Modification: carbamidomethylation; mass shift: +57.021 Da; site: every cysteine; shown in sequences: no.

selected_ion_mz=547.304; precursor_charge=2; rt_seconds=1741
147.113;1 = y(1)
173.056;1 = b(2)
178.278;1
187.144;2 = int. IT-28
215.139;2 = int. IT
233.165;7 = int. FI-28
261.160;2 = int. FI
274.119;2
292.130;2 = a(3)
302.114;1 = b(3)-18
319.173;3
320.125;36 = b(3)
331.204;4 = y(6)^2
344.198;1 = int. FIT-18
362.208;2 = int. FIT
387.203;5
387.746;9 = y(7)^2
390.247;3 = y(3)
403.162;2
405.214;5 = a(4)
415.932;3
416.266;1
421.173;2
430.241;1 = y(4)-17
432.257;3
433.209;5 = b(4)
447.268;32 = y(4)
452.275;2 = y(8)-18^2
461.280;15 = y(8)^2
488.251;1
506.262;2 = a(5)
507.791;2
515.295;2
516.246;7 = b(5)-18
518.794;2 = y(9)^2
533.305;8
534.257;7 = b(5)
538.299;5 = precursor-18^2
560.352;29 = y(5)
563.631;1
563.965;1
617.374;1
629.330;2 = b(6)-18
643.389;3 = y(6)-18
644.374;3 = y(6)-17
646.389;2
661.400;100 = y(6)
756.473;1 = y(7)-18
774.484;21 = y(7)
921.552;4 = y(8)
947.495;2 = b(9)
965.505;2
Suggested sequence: GDFITIGSRK 99%
Modified residues: none
Theoretical neutral mass: 1092.5928 Da
Cleavages seen: 8 of 9
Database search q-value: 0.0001
Protein: Acylglycerol kinase, mitochondrial (AGK, Q53H12)
Protein positions: 343-352
Measured neutral mass: 1092.593 Da
Order taken from the database: S8-R9

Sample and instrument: Species listed for the study: Homo sapiens and Mus musculus. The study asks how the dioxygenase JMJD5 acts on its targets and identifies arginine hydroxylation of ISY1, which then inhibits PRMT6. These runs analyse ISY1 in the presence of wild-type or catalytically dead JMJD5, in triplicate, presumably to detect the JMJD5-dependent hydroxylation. Sample details: genotype: JMJD5 wild type. Digest: trypsin. Acquired on Orbitrap Fusion Lumos with HCD.